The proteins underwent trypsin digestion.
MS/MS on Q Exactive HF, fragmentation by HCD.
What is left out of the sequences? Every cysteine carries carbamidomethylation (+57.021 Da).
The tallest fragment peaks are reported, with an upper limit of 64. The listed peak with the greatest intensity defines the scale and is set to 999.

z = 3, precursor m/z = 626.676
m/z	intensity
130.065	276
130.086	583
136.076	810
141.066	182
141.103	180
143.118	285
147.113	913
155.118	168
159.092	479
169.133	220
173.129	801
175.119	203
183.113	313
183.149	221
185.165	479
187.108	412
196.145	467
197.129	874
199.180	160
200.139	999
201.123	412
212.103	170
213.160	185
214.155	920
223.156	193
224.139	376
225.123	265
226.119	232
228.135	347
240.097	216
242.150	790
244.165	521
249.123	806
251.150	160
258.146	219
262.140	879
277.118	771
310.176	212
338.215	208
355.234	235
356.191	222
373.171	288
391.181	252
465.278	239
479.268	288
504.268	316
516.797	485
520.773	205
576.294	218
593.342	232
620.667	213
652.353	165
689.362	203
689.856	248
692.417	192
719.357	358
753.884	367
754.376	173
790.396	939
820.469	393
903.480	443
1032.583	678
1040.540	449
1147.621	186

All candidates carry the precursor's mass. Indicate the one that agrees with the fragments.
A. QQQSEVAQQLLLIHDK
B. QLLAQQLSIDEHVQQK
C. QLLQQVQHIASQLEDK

C, peptide QLLQQVQHIASQLEDK.

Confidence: very strong, 99%
Labelled peaks:
- y1-NH3, 130.086
- y1, 147.113
- QV-CO internal, 200.139
- a2, 214.155
- HI-CO internal, 223.156
- b2-H2O, 224.139
- b2-NH3, 225.123
- QV internal, 228.135
- b2, 242.150
- HI internal, 251.150
- y2, 262.140
- b3, 355.234
- QQV internal, 356.191
- y3-H2O, 373.171
- y3, 391.181
- b4-H2O, 465.278
- b8-H2O 2+, 479.268
- y4, 504.268
- y9 2+, 520.773
- y10-NH3 2+, 576.294
- b5-H2O, 593.342
- precursor-H2O 3+, 620.667
- y12-H2O 2+, 689.362
- y12-NH3 2+, 689.856
- y6, 719.357
- y13-NH3 2+, 753.884
- y7, 790.396
- b7-H2O, 820.469
- y8, 903.480
- y9, 1040.540